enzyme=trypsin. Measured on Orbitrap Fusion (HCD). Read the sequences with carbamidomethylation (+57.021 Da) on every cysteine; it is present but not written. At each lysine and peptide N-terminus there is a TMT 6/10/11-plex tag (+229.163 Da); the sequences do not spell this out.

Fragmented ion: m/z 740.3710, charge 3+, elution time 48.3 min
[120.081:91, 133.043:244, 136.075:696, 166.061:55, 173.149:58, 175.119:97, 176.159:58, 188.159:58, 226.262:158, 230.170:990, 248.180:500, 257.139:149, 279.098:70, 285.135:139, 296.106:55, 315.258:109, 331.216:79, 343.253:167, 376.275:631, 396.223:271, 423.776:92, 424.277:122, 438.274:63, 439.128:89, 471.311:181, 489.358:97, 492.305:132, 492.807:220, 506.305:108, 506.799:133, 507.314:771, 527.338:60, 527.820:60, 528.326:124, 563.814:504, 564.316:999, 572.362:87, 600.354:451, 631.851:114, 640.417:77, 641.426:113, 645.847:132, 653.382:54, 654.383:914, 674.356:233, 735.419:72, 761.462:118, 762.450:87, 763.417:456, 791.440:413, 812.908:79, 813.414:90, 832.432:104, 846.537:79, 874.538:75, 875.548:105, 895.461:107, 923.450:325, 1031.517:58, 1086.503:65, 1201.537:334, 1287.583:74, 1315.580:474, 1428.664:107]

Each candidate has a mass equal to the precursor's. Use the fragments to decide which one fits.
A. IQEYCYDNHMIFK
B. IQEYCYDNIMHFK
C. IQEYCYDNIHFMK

The answer is C, IQEYCYDNIHFMK. Count the b and y ions that match: 9 for A, 12 for B and 14 for C.

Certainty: 99%
Peak assignments: 230.17 = whole tag; 654.38 = y3; 507.31 = y2; 136.08 = imm Y; 376.28 = y1; 1315.58 = b8; 763.42 = b4; 600.35 = b3; 791.44 = y4; 1201.54 = b7; 923.45 = b5; 396.22 = y4 2+; 133.04 = imm C(cam); 471.31 = b2; 343.25 = b1; 257.14 = HF-CO internal; 285.14 = HF internal; 315.26 = a1; 1428.66 = b9; 120.08 = imm F; 439.13 = CYD internal; 572.36 = a3; 1287.58 = a8; 735.42 = a4; 279.10 = YD internal; 1086.50 = b6